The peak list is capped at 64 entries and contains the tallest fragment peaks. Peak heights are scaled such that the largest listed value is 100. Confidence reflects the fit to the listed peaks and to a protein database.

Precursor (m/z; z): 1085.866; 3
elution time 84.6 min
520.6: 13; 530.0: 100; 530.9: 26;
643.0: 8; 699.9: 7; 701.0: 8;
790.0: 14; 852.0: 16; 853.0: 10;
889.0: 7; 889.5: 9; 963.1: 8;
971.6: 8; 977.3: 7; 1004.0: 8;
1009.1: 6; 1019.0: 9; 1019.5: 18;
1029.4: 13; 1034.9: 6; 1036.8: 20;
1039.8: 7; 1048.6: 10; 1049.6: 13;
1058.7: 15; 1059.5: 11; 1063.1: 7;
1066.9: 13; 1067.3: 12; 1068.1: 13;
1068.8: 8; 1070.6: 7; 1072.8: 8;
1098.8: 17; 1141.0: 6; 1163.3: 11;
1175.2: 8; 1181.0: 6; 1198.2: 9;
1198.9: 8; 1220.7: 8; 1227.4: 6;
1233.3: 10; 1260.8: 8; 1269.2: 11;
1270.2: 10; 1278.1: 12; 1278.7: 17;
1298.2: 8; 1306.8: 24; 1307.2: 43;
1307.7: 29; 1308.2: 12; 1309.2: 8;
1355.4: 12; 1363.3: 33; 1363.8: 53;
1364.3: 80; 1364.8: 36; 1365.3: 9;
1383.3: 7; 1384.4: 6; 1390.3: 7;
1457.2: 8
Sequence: [+229.1629]-SVYC[+57.0215]ISSDGAGIQEAVEEAEC[+57.0215]AGLPGK[+229.1629] (confidence 0.80)
Neutral mass: 3254.576 Da
Ions assigned: {"1029.4": "y18++", "1063.1": "b18++", "1098.8": "b19++", "1163.3": "b20++", "1260.8": "y10", "1278.7": "b22++", "1298.2": "b23-H2O++", "1307.2": "b23++", "1363.8": "b24++"}

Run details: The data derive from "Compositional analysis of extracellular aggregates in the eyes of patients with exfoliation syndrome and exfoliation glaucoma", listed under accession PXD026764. Organism(s): Homo sapiens. Conditions of this sample: material: lens capsule; fraction: 21% acetonitrile elution step. The protease used was trypsin. Mass spectrometer: Orbitrap Fusion. Fragmentation method: CID. Fragments were measured at unit resolution, so match them within 0.5 m/z.